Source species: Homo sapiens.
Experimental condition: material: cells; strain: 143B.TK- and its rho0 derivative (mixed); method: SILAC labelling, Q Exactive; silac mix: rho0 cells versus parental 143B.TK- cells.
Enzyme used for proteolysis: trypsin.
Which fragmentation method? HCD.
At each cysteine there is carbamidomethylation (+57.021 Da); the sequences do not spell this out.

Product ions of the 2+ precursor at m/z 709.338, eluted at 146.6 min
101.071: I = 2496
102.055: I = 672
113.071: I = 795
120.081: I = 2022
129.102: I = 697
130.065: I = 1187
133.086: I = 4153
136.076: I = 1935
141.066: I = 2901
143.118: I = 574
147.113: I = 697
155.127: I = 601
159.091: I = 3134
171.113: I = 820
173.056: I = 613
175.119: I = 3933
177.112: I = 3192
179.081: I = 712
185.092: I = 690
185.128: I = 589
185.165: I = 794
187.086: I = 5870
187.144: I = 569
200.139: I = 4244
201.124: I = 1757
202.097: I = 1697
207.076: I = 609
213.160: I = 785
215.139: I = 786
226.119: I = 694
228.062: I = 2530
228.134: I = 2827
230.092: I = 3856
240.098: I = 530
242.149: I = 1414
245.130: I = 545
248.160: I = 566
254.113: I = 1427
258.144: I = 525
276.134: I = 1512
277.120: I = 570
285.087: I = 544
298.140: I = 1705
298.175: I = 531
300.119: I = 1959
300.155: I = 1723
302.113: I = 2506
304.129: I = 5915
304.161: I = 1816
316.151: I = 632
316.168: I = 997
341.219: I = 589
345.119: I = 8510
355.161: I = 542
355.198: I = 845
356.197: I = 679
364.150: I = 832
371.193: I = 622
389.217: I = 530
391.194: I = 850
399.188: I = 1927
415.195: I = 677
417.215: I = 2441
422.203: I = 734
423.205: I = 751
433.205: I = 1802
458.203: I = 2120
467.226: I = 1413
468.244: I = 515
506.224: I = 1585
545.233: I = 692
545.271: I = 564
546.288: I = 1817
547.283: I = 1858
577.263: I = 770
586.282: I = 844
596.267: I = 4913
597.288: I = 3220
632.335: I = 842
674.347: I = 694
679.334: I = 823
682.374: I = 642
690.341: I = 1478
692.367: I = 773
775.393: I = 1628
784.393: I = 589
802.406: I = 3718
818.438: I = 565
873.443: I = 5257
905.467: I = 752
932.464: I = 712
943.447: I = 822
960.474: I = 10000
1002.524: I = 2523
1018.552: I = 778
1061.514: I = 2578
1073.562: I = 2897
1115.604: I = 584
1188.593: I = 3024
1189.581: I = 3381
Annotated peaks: y1 +R at 175.119 | y2 +E at 304.161 | y3 +E at 433.205 | y4 +I at 546.288 | y5 +Q at 674.347 | y6 +Q at 802.406 | y7 +A at 873.443 | y8 +S at 960.474 | y9 +L at 1073.562 | y10 +D at 1188.593 | b1 +(+43.01)-W at 230.092 | b2 +D at 345.119 | b3 +L at 458.203 | b4 +S at 545.233 | y3-H2O at 415.195 | y6-H2O at 784.393 | y8-NH3 at 943.447 | y10-NH3++ at 586.282 | a1 at 202.097 | internal DLS-H2O at 298.140 | internal DLS at 316.151 | internal QIE at 371.193 | Imm-Q at 101.071 | Imm-E at 102.055 | Imm-W at 159.091
Proposed peptide: (+43.01)-WDLSAQQIEER
Reliability: 99%
Next best: none found
Modified residues: carbamylation on the N-terminus | Share of listed intensity explained: 37% | Bonds covered: 10 of 10